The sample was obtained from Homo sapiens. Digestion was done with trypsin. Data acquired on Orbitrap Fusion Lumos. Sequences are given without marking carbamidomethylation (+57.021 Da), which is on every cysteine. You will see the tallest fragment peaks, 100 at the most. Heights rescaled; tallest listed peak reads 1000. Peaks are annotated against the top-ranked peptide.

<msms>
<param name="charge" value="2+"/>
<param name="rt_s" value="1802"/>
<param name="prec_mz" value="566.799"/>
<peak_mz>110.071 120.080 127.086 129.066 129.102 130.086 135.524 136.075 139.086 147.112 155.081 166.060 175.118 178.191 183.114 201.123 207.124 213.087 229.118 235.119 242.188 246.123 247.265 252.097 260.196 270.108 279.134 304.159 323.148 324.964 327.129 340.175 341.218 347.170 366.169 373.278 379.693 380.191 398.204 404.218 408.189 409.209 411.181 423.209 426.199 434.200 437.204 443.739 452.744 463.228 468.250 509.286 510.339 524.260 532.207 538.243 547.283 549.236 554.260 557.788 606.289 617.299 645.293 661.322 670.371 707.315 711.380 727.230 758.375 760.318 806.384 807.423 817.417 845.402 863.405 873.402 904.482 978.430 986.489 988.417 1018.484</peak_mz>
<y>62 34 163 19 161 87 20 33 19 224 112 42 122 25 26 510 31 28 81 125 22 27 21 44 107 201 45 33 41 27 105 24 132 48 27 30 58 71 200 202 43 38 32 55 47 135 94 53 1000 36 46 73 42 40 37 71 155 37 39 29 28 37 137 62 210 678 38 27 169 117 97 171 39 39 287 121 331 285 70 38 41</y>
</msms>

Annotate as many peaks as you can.
- immonium H, 110.07
- y1-H2O+, 129.10
- y1-NH3+, 130.09
- y1+, 147.11
- a2+, 201.12
- internal PH-CO, 207.12
- b2+, 229.12
- internal PH, 235.12
- y2-H2O+, 242.19
- y2+, 260.20
- y3+, 373.28
- y6++, 404.22
- internal CHL, 411.18
- b7++, 437.20
- y7++, 452.74
- b4+, 463.23
- y8++, 509.29
- y4+, 510.34
- internal CHLI, 524.26
- internal PHCH, 532.21
- prec-H2O++, 557.79
- internal PHCHL, 645.29
- y5+, 670.37
- internal PHCHLI, 758.38
- b6+, 760.32
- y6+, 807.42
- a7+, 845.40
- b7+, 873.40
- y7+, 904.48
- b8+, 986.49

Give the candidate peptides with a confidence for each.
{"DLPHCHLIK": "99%"}

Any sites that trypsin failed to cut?
None present.

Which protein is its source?
Serum paraoxonase/arylesterase 2 (PON2, Q15165), residues 38 to 46.

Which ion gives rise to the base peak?
That's y7++ at m/z 452.744, in other words the last 7 residues (PHCHLIK), charge 2+.